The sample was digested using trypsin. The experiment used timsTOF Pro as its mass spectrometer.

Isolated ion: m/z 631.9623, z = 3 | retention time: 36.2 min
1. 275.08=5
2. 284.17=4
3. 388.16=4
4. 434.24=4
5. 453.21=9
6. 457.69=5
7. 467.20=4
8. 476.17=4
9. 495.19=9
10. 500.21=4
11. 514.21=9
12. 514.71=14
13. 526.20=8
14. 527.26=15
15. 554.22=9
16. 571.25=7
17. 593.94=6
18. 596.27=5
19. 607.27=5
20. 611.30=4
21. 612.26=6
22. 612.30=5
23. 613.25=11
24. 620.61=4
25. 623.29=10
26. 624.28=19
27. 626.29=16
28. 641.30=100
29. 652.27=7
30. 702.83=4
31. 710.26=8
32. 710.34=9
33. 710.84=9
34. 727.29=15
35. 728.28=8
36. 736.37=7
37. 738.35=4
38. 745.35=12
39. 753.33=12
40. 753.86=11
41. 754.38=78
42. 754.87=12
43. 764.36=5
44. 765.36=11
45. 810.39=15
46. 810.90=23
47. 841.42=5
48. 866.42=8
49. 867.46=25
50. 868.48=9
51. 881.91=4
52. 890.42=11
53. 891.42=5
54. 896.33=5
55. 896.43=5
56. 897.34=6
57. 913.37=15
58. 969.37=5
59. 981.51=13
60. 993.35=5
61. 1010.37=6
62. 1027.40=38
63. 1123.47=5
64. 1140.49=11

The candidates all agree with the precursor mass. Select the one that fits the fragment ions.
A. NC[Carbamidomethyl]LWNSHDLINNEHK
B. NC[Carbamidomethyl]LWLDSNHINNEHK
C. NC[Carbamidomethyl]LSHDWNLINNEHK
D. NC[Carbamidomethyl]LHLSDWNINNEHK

Option C: NC[Carbamidomethyl]LSHDWNLINNEHK. Count the b and y ions that match: 14 for A, 10 for B, 19 for C and 10 for D.

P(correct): 0.99
Annotation: y2 +HK 284.17, y4 +NE 527.26, y5 +N 641.30, y6 +I 754.38, y7 +L 867.46, y7^2+ 434.24, y8 +N 981.51, y11^2+ +HDW 710.34, y12^2+ +S 753.86, y13^2+ +L 810.39, y14^2+ +C[Carbamidomethyl] 890.42, y14^3+ 593.94, b2 +NC[Carbamidomethyl] 275.08, b3 +L 388.16, b5 +SH 612.26, b6 +D 727.29, b7 +W 913.37, b8 +N 1027.40, b8^2+ 514.21, b9 +L 1140.49, y5-H2O 623.29, y5-NH3 624.28, y6-H2O 736.37, y12-NH3^2+ 745.35, y14-NH3^2+ 881.91, b6-NH3 710.26, b7-NH3 896.33, b8-NH3 1010.37, b9-NH3 1123.47, parent-NH3^3+ 626.29, internal LSHD 453.21, internal NNEH 495.19, internal SHDW 526.20, y11^2+ 13C 710.84, y13^2+ 13C 810.90